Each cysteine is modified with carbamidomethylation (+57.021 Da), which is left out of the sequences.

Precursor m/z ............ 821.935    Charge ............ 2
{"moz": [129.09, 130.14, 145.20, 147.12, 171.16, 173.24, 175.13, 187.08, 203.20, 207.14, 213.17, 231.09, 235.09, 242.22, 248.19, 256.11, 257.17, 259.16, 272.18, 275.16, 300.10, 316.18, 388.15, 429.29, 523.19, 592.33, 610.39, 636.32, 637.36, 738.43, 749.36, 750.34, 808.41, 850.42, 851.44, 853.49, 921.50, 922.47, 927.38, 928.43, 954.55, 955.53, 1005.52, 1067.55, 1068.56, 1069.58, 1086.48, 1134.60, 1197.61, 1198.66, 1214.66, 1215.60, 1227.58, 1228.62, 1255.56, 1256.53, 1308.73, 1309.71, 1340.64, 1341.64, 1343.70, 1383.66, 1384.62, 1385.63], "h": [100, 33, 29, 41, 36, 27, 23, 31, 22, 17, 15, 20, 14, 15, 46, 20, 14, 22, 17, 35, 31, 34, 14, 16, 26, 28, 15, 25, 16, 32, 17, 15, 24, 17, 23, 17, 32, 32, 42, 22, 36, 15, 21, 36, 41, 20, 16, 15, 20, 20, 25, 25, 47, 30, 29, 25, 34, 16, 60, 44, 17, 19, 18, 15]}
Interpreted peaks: y_1 147.12 | y_2 275.16 | y_3 388.15 | y_7 853.49 | y_8 954.55 | y_9 1067.55 | y_10 1214.66 | y_11 1343.70 | b_2 171.16 | b_3 300.10 | b_4 429.29 | b_8 927.38 | b_11 1255.56 | y_1-H2O 129.09 | y_10-NH3 1197.61 | a_3 272.18 | b_8 M+1 928.43 | y_8 M+1 955.53 | b_11 M+1 1256.53
Proposed peptide: IGEEFLTDLSQLKK plus a sodium ion in place of a proton (+21.982 Da), site not determined (strong)
Protein's organism: Homo sapiens

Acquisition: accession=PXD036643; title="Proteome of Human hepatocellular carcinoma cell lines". Sample from Homo sapiens. Experimental condition: run type: fraction series; strain: HCCLM3; material: cultured cells; health: hepatocellular carcinoma; medium: DMEM with 10% fetal bovine serum; extract: whole-cell lysate tryptic peptides, high-pH reversed-phase fractionated; fraction: 5. The protease here was trypsin. Spectra were recorded on Q Exactive HF using HCD fragmentation. Fragment masses are of low resolution, good to about 0.5 m/z.